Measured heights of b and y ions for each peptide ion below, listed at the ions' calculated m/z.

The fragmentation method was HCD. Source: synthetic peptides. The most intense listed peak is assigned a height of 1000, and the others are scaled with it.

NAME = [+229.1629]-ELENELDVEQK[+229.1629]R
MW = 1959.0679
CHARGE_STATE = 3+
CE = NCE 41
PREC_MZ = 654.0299
175.119:390 y1
266.692:40 y2(2+)
330.721:220 y3(2+)
359.213:520 b1
395.243:50 y4(2+)
444.777:1000 y5(2+)
472.297:280 b2
502.290:60 y6(2+)
532.377:30 y2
558.832:130 y7(2+)
601.339:400 b3
623.354:30 y8(2+)
660.435:70 y3
680.375:100 y9(2+)
715.382:390 b4
744.896:60 y10(2+)
789.478:70 y4
801.438:130 y11(2+)
844.425:390 b5
888.546:120 y5
893.485:110 b11(2+)
957.509:70 b6
1003.573:100 y6
1072.536:360 b7
1116.657:50 y7
1171.604:30 b8
1245.700:30 y8
1300.647:30 b9
1359.743:40 y9
1428.706:20 b10
1488.786:20 y10

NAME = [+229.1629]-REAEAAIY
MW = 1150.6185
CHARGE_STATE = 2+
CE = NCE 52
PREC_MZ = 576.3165
182.081:210 y1
358.200:1000 b4(2+)
386.271:210 b1
393.719:220 b5(2+)
429.238:50 b6(2+)
515.314:110 b2
586.351:120 b3
715.394:880 b4
786.431:340 b5
857.468:50 b6

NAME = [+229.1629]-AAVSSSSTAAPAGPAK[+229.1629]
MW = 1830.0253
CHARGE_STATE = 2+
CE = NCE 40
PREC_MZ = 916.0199
301.207:640 b1
372.244:1000 b2
376.276:490 y1
471.313:540 b3
544.366:400 y3
558.345:300 b4
601.387:600 y4
645.377:180 b5
672.424:150 y5
732.409:180 b6
769.477:820 y6
819.441:190 b7
840.514:150 y7
911.551:50 y8
920.489:250 b8
991.526:230 b9
1012.599:20 y9
1062.563:210 b10
1099.631:20 y10
1186.663:10 y11
1230.653:20 b12
1287.674:10 b13
1360.727:10 y13

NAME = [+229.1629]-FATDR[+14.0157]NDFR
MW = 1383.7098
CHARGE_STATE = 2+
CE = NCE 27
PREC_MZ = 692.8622
175.119:40 y1
322.187:1000 y2
361.191:10 y5(2+)
437.214:10 y3
532.272:10 b7(2+)
605.806:20 b8(2+)
664.350:140 b4
721.374:90 y5
948.510:10 b6
1063.537:600 b7
1210.605:20 b8

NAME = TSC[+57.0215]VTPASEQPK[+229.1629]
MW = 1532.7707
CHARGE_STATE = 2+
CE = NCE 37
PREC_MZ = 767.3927
189.087:50 b2
349.118:110 b3
376.276:80 y1
448.186:50 b4
473.328:1000 y2
493.279:90 y7(2+)
543.803:30 y8(2+)
549.234:40 b5
601.387:110 y3
730.430:80 y4
817.462:180 y5
888.499:70 y6
985.552:620 y7
1086.599:130 y8
1185.668:20 y9

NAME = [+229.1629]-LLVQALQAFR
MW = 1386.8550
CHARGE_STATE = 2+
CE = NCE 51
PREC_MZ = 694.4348
175.119:570 y1
322.187:90 y2
343.254:1000 b1
393.224:100 y3
456.338:970 b2
521.283:50 y4
555.407:710 b3
634.367:50 y5
683.465:640 b4
705.404:60 y6
754.502:250 b5
833.463:40 y7
867.586:20 b6
932.531:40 y8
1045.615:30 y9

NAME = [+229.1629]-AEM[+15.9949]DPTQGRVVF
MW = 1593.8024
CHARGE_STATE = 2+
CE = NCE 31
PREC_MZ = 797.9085
301.207:60 b1
430.250:80 b2
616.301:40 b9(2+)
665.835:20 b10(2+)
692.312:320 b4
705.404:20 y6
715.369:60 b11(2+)
890.413:20 b6
903.505:1000 y8
1018.532:40 y9
1231.594:20 b9

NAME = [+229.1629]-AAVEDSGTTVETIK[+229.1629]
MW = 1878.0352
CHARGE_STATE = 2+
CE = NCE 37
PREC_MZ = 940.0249
301.207:640 b1
372.244:950 b2
376.276:1000 y1
471.313:550 b3
489.360:340 y2
590.407:540 y3
600.355:390 b4
715.382:890 b5
719.450:380 y4
802.414:200 b6
818.518:180 y5
859.436:170 b7
919.566:150 y6
960.484:210 b8
1020.614:70 y7
1061.531:210 b9
1077.635:130 y8
1160.600:160 b10
1164.667:300 y9
1279.694:120 y10
1289.642:200 b11
1390.690:150 b12
1408.737:130 y11
1503.774:50 b13
1507.805:80 y12
1578.842:80 y13

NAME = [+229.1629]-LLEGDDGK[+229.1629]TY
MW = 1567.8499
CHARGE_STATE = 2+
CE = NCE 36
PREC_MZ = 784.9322
343.254:750 b1
456.338:400 b2
585.381:350 b3
640.387:110 y3
642.402:80 b4
643.871:140 b8(2+)
694.395:70 b9(2+)
697.408:1000 y4
757.429:490 b5
812.435:400 y5
872.456:640 b6
927.462:100 y6
929.478:110 b7
984.484:340 y7
1113.526:260 y8
1226.610:400 y9

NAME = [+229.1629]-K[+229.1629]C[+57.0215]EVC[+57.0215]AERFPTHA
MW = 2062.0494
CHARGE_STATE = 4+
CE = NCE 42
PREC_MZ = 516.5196
227.114:650 y2
294.218:180 b1(2+)
328.162:80 y3
364.696:20 y6(2+)
374.233:230 b2(2+)
425.214:50 y4
438.754:1000 b3(2+)
488.289:450 b4(2+)
497.932:990 b8(3+)
546.955:110 b9(3+)
568.304:420 b5(2+)
572.283:50 y5
579.306:180 b10(3+)
587.428:40 b1
603.822:260 b6(2+)
612.988:270 b11(3+)
668.344:470 b7(2+)
728.384:90 y6
746.394:70 b8(2+)
819.928:90 b9(2+)
857.426:30 y7
876.501:30 b3
928.464:30 y8
975.570:20 b4
1088.494:40 y9

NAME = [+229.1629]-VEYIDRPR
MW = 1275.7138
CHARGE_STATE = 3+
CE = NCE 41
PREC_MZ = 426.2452
175.119:470 y1
214.640:260 y3(2+)
272.172:430 y2
328.696:20 y5(2+)
329.239:430 b1
410.227:80 y6(2+)
428.273:110 y3
458.281:1000 b2
474.749:70 y7(2+)
503.282:10 b6(2+)
543.300:40 y4
621.345:240 b3
656.384:30 y5
734.429:20 b4
819.447:30 y6
849.456:40 b5
948.490:30 y7

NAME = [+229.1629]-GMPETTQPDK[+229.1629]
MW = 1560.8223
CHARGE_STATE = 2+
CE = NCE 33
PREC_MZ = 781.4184
287.192:280 b1
376.276:1000 y1
418.232:810 b2
588.355:790 y3
644.328:140 b4
716.414:90 y4
745.375:140 b5
817.462:120 y5
846.423:170 b6
918.509:140 y6
974.481:420 b7
1047.552:30 y7
1144.605:590 y8
1186.561:420 b9